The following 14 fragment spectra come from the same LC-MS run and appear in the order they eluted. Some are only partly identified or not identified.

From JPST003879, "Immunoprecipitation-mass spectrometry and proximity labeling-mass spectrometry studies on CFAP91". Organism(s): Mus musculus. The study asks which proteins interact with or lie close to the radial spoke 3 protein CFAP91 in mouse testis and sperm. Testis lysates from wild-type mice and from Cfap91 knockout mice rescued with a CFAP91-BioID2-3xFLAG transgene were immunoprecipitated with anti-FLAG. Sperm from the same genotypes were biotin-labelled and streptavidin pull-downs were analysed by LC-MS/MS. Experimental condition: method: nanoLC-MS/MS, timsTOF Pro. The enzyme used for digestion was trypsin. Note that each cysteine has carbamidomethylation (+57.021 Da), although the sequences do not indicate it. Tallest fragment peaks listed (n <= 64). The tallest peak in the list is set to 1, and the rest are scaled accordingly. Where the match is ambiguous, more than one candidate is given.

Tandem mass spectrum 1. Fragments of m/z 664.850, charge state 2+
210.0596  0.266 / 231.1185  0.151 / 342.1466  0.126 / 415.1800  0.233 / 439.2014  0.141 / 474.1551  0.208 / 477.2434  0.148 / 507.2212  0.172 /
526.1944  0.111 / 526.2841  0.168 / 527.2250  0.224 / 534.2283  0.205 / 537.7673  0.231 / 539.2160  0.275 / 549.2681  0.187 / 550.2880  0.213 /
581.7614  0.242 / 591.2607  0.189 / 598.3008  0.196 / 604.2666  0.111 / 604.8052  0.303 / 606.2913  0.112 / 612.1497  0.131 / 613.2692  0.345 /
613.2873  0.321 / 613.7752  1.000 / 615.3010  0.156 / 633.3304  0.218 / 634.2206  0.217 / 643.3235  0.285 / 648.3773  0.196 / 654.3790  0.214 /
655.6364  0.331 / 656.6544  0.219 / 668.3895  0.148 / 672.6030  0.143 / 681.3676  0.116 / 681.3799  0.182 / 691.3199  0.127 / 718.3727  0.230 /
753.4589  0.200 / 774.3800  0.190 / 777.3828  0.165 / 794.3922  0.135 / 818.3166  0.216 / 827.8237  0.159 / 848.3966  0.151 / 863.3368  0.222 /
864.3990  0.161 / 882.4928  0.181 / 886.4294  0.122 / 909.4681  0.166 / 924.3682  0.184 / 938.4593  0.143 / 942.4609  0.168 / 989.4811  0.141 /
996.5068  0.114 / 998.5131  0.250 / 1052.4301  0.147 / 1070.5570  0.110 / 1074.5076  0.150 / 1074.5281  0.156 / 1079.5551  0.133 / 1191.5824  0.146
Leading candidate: VRPQAEVESTGR (prob. 90%)
Ion assignments:
  549.2681 y5
  777.3828 y7 +EV
  848.3966 y8 +A
  681.3676 b6
  909.4681 b8 +VE
  996.5068 b9 +S
  1079.5551 b10-H2O

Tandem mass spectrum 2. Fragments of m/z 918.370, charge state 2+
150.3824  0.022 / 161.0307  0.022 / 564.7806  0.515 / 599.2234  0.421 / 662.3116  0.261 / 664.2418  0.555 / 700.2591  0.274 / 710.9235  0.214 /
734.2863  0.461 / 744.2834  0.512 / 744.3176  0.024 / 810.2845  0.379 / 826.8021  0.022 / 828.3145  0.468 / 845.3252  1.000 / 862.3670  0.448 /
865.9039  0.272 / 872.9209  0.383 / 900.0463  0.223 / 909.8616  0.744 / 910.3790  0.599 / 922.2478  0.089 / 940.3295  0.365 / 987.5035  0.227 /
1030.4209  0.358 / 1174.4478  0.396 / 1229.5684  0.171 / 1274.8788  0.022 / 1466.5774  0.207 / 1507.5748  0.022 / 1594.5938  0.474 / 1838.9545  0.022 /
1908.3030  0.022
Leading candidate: QNQDEETEAEAEEADK (prob. 85%); alternatively something else (prob. 15%)
Ion assignments:
  662.3116 y6
  862.3670 y8 +AE
  744.2834 b6
  845.3252 b7 +T
  1174.4478 b10 +EAE
  828.3145 b7-NH3
  909.8616 p-NH3 2+

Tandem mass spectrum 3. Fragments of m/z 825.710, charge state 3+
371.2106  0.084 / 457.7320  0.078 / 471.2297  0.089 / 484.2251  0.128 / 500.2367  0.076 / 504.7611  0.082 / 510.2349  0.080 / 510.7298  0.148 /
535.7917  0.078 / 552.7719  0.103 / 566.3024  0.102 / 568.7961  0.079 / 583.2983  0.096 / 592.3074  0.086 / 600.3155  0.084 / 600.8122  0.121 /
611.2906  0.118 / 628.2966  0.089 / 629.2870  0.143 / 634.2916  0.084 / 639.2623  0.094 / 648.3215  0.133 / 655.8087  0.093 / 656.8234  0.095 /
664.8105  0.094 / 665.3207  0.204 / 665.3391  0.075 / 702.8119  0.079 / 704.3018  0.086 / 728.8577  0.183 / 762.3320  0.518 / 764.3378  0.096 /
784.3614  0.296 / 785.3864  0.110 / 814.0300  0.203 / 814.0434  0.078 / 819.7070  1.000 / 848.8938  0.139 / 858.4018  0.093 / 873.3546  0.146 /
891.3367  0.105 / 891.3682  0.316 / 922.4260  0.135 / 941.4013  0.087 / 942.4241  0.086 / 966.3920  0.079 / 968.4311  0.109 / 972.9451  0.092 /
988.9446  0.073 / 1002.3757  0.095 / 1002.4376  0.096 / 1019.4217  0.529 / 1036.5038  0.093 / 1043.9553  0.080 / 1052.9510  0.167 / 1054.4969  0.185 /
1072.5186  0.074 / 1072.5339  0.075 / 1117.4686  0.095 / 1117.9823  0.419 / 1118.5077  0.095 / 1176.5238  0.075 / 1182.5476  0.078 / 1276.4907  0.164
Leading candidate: QLEEEKNSLQEQQEEEEEAR (prob. 90%)
Ion assignments:
  762.3320 y6
  891.3682 y7 +E
  1019.4217 y8 +Q
  1052.9510 y17 2+
  1117.4686 y18 2+ +E
  500.2367 b4
  629.2870 b5 +E
  664.8105 b11 2+
  728.8577 b12 2+ +Q
  873.3546 y7-H2O
  1043.9553 y17-H2O 2+
  1054.4969 b9-NH3
  1182.5476 b10-NH3
  655.8087 b11-H2O 2+
  784.3614 b13-NH3 2+
  848.8938 b14-NH3 2+
  819.7070 p-H2O 3+

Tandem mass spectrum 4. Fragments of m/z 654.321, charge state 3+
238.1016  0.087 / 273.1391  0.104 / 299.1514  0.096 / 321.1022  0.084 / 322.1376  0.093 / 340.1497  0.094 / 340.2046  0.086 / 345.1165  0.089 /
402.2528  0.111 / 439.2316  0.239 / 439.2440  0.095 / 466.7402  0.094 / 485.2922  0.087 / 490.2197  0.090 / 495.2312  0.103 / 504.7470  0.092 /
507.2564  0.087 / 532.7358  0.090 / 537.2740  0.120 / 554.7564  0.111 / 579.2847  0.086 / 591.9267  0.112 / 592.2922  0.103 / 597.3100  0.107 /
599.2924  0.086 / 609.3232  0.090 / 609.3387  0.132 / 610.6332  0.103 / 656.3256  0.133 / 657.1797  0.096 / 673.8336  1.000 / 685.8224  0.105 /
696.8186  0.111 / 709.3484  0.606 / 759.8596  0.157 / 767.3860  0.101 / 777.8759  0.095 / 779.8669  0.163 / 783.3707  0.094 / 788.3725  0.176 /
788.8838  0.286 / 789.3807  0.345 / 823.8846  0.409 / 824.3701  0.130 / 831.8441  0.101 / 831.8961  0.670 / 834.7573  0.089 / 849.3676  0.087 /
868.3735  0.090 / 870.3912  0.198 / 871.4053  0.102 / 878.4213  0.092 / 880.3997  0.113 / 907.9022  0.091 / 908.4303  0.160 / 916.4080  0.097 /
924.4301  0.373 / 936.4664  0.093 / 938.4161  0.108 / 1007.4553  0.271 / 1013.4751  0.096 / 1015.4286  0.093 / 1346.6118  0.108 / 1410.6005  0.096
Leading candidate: LGQSGTAPLEHCTAVYEK (prob. 99%)
Ion assignments:
  609.3232 y5
  870.3912 y7 +CT
  1007.4553 y8 +H
  673.8336 y11 2+ +PLE
  709.3484 y12 2+ +A
  759.8596 y13 2+ +T
  788.3725 y14 2+ +G
  831.8961 y15 2+ +S
  924.4301 y17 2+ +GQ
  592.2922 y5-NH3
  495.2312 y8-H2O 2+
  779.8669 y14-NH3 2+
  597.3100 b7-H2O
  936.4664 b10-H2O
  537.2740 b11-H2O 2+

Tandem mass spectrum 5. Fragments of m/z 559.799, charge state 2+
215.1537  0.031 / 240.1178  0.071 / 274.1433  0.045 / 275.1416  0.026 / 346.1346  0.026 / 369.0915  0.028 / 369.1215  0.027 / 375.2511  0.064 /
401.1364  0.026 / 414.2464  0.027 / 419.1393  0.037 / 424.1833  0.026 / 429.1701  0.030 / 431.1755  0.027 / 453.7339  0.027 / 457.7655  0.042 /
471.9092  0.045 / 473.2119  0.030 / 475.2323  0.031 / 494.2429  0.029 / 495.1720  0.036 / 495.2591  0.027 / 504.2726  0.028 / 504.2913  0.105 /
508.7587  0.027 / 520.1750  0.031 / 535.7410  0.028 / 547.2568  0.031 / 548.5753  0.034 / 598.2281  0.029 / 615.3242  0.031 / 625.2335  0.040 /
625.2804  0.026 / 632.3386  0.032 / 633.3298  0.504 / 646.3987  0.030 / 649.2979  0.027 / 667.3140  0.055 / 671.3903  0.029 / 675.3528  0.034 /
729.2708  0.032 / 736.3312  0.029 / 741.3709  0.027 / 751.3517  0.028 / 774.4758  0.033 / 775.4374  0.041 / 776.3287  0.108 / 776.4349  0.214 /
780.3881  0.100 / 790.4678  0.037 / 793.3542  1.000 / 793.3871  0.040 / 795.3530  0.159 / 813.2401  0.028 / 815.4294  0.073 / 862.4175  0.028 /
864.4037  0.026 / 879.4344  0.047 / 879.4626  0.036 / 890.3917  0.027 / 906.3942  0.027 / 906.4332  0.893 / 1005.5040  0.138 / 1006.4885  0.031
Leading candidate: LVLCEETVR (prob. 99%)
Ion assignments:
  504.2726 y4
  633.3298 y5 +E
  793.3542 y6 +C
  906.4332 y7 +L
  1005.5040 y8 +V
  615.3242 b5
  776.3287 y6-NH3
  494.2429 y8-H2O 2+
  520.1750 internal CEET

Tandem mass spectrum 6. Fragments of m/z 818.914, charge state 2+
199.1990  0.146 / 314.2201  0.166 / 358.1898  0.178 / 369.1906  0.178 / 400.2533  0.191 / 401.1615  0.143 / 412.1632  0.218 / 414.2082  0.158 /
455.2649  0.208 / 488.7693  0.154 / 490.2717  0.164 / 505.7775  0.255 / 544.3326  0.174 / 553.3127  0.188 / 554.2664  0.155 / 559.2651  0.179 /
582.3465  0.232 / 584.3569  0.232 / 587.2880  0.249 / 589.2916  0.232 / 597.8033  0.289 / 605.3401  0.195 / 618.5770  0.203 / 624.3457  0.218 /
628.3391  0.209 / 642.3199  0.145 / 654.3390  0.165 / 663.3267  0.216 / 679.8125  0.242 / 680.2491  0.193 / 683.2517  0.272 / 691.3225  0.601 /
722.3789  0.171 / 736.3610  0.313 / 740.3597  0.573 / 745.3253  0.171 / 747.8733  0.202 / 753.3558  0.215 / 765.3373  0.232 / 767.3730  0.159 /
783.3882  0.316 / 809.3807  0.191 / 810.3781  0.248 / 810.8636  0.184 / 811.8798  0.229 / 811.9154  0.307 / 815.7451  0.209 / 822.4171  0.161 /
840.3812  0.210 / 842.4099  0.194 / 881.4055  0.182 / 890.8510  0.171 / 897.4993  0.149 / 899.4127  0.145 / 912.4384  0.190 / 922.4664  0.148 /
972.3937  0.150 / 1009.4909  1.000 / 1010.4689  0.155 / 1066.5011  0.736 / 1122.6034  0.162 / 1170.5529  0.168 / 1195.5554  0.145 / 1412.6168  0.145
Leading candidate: LLSEQGPATSVTDYR (prob. 90%)
Ion assignments:
  554.2664 y4
  740.3597 y6 +SV
  912.4384 y8 +AT
  1009.4909 y9 +P
  1066.5011 y10 +G
  628.3391 b6
  753.3558 y14-H2O 2+

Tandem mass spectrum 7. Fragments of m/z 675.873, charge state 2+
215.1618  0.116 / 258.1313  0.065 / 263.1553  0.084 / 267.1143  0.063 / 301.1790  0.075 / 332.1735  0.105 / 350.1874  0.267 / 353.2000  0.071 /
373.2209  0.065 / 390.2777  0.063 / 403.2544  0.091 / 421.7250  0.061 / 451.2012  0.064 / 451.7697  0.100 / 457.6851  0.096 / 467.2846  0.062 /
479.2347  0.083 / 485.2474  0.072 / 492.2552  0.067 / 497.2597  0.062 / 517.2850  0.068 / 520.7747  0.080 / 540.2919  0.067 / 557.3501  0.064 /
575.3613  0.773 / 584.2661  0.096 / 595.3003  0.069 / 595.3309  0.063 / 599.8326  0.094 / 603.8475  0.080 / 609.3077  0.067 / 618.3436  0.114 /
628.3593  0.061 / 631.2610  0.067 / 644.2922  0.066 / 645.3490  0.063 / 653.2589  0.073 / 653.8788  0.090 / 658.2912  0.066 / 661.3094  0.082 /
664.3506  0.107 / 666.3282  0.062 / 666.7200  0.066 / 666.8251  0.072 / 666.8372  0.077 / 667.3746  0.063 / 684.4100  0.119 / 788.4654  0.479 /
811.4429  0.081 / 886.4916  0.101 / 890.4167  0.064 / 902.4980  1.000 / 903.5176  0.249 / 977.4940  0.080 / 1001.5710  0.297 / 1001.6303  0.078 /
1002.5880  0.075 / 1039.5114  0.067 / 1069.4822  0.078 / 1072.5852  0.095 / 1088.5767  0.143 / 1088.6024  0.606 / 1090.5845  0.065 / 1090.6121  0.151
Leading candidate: VYSVNNVSVITR (prob. 90%)
Ion assignments:
  575.3613 y5
  788.4654 y7 +NV
  902.4980 y8 +N
  1001.5710 y9 +V
  1088.6024 y10 +S
  557.3501 y5-H2O

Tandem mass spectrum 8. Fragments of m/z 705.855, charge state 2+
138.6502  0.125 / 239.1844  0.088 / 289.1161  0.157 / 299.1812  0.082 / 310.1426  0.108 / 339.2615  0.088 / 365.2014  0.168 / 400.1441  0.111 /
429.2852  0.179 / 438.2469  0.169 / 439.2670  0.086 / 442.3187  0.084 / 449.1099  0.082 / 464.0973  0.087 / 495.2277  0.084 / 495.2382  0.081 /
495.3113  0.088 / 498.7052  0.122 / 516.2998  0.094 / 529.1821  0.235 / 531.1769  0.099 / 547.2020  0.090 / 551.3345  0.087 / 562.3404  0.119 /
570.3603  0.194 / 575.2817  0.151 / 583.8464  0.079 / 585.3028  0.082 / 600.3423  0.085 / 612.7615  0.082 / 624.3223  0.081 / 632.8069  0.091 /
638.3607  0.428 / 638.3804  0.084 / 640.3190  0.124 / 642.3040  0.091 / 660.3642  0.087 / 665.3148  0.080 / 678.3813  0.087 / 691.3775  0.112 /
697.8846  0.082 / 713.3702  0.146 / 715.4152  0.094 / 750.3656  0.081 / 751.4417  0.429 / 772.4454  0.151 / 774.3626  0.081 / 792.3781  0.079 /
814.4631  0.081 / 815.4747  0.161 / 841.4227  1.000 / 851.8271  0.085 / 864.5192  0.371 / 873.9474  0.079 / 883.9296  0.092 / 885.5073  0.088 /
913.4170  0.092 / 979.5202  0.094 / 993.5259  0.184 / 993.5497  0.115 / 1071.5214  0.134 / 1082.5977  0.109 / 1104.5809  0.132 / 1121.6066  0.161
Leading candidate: ECQELLSLYQK (prob. 98%)
Ion assignments:
  638.3607 y5
  751.4417 y6 +L
  864.5192 y7 +L
  993.5497 y8 +E
  1121.6066 y9 +Q
  1104.5809 y9-NH3
  632.8069 y10-NH3 2+

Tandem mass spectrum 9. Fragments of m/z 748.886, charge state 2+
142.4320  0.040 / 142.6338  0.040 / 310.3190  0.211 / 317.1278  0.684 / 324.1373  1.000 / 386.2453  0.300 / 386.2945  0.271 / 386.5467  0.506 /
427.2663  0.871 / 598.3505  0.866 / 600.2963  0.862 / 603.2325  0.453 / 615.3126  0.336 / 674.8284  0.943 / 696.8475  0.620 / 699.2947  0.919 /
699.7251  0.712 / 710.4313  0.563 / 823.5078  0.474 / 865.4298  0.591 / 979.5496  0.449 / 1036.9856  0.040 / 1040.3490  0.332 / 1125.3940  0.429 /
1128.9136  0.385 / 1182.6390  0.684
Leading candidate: DAEGTEALIAELHK (prob. 60%); alternatively something else (prob. 40%)
Ion assignments:
  710.4313 y6
  823.5078 y7 +L
  603.2325 b6

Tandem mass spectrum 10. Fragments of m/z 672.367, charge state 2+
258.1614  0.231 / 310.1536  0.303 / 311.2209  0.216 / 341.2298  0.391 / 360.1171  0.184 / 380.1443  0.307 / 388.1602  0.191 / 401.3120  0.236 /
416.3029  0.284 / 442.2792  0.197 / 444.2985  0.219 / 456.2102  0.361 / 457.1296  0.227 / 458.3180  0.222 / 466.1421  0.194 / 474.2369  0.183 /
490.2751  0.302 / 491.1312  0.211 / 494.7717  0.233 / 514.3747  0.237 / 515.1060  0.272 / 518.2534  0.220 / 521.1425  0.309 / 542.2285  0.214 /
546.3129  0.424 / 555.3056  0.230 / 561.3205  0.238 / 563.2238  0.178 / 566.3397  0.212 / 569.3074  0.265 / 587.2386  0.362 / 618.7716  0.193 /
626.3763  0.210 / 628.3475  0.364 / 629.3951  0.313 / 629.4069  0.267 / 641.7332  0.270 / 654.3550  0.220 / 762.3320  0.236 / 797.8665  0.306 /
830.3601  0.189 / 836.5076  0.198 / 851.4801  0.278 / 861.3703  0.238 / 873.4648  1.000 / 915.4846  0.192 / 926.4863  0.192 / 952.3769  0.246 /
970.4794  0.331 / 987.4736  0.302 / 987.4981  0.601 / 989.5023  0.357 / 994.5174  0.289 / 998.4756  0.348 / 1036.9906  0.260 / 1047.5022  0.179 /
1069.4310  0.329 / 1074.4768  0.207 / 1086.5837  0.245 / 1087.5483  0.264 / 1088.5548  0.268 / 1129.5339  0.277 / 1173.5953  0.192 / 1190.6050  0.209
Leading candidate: AVSVNDEDLLLR (prob. 99%)
Ion assignments:
  514.3747 y4
  629.3951 y5 +D
  873.4648 y7 +DE
  987.4981 y8 +N
  1086.5837 y9 +V
  1173.5953 y10 +S
  830.3601 b8
  970.4794 y8-NH3

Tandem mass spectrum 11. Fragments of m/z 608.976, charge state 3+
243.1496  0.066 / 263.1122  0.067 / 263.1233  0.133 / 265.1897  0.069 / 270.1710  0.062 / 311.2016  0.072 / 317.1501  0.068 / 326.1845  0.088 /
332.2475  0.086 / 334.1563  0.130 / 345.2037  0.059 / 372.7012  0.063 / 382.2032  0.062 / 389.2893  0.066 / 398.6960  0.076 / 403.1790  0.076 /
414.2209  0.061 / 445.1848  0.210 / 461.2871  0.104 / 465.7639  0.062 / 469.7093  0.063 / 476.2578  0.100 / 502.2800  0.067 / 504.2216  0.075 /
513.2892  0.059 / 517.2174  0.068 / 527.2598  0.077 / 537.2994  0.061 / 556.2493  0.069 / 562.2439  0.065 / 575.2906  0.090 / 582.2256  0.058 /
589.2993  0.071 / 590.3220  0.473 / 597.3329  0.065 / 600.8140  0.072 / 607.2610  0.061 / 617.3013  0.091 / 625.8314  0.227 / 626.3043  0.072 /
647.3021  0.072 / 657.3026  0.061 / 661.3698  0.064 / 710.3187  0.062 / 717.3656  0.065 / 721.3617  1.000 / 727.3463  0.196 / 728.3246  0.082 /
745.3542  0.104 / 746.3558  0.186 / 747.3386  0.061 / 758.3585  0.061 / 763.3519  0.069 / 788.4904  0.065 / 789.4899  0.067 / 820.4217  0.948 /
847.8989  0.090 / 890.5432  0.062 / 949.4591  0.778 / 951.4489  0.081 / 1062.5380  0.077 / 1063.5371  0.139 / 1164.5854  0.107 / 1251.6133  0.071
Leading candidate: LQDFASTIEVMEEGKK (prob. 90%)
Ion assignments:
  590.3220 y5
  721.3617 y6 +M
  820.4217 y7 +V
  949.4591 y8 +E
  1062.5380 y9 +I
  575.2906 b5
  763.3519 b7 +ST
  617.3013 y11-NH3 2+
  847.8989 y15-NH3 2+
  745.3542 b7-H2O

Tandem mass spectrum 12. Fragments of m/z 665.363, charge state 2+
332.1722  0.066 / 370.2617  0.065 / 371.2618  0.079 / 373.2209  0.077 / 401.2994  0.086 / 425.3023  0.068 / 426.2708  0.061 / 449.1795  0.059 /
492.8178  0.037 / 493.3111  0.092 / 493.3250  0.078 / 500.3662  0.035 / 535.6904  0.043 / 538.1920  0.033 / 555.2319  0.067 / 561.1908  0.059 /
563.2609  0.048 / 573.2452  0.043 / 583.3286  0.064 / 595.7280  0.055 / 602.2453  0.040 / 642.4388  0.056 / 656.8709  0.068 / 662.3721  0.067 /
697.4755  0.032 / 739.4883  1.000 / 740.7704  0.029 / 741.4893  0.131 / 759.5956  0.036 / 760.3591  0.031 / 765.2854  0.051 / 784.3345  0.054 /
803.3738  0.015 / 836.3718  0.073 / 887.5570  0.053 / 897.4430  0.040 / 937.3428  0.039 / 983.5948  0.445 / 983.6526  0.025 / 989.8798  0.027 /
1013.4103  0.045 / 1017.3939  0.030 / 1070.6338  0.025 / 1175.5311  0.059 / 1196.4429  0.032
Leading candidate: DSGSPFPAAVILR (prob. 90%)
Ion assignments:
  642.4388 y6
  739.4883 y7 +P
  983.5948 y9 +PF
  1070.6338 y10 +S

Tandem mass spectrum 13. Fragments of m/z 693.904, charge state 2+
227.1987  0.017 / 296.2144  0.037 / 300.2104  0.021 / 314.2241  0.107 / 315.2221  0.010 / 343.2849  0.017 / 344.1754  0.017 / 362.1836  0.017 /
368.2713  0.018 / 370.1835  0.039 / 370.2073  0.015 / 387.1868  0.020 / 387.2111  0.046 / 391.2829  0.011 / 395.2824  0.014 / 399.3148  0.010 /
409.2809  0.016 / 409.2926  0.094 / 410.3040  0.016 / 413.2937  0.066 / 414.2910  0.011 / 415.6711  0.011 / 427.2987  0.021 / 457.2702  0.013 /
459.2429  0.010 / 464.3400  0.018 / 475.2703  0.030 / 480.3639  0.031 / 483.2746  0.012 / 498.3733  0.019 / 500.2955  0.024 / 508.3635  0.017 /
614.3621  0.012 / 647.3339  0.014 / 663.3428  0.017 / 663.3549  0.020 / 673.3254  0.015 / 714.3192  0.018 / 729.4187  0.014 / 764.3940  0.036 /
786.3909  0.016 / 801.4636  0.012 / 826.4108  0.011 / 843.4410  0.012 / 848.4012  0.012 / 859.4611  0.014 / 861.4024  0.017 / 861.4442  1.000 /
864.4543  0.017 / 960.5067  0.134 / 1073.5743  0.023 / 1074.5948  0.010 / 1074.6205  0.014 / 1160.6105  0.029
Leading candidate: LLSLVPTYIPDR (prob. 90%)
Ion assignments:
  663.3428 y5
  764.3940 y6 +T
  861.4442 y7 +P
  960.5067 y8 +V
  1160.6105 y10 +SL
  427.2987 b4
  843.4410 y7-H2O
  409.2809 b4-H2O

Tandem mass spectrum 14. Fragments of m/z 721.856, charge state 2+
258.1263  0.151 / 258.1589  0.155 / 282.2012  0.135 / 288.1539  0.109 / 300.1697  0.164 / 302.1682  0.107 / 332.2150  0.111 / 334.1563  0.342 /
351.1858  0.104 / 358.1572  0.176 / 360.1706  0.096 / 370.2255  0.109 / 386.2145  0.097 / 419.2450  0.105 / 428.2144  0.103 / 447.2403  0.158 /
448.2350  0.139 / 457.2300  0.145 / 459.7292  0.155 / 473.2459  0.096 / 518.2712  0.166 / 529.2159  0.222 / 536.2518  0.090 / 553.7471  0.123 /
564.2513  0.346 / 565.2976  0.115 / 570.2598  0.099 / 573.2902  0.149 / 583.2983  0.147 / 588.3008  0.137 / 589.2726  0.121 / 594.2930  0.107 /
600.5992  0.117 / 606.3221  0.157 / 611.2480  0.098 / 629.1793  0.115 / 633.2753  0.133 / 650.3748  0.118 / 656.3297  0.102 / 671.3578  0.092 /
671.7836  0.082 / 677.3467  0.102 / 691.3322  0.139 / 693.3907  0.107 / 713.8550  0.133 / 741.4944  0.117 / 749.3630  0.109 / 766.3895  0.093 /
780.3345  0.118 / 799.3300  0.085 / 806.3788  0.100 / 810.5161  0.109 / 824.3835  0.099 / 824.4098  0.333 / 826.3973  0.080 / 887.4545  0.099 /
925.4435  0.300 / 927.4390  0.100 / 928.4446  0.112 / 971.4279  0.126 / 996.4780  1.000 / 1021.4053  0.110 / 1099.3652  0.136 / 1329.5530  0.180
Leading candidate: ADFIATFLCQEK (prob. 90%)
Ion assignments:
  564.2513 y4
  677.3467 y5 +L
  824.4098 y6 +F
  925.4435 y7 +T
  996.4780 y8 +A
  518.2712 b5
  766.3895 b7 +TF
  386.2145 y3-H2O
  806.3788 y6-H2O